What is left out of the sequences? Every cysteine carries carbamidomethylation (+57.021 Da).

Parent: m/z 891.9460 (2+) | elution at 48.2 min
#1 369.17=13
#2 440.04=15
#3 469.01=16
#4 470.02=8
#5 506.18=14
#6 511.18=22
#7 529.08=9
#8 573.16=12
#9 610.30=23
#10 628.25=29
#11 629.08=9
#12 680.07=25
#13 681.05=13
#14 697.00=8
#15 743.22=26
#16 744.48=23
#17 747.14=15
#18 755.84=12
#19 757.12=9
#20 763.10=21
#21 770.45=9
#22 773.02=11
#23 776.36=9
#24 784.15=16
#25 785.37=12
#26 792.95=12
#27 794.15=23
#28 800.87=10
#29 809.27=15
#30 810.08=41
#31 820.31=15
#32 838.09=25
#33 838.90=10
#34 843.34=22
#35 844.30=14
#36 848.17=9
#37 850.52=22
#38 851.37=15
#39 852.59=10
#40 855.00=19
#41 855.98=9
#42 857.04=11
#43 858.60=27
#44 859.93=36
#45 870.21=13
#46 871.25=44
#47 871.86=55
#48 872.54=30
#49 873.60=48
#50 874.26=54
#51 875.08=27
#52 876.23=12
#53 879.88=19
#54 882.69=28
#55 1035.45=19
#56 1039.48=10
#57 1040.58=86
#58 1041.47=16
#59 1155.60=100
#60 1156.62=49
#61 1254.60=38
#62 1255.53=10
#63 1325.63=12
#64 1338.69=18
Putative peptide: EEQAAVDPAGAGEIAAGVK [good, 90%]
Monoisotopic mass: 1781.8796 Da; Backbone bonds with an ion: 8 of 18; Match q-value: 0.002; Neutral mass: 1781.877 Da; Residues whose order the peaks leave open: Q3-A4, P8-A9, G10-A11, G12-I14, A15-K19
Peak identities: {"b3-18": 369.17, "b4-18": 440.04, "b5-18": 511.18, "b5": 529.08, "b6-18": 610.30, "b6": 628.25, "b6+i": 629.08, "b7": 743.22, "y8": 744.48, "y17^2": 763.10, "y10": 872.54, "b11": 1039.48, "y12": 1040.58, "y12+i": 1041.47, "y13": 1155.60, "y13+i": 1156.62, "y14": 1254.60, "y14+i": 1255.53, "y15": 1325.63, "b14": 1338.69}

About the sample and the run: Digested with trypsin. Acquired with CID fragmentation. Low-resolution MS/MS; allow 0.5 m/z on fragment masses.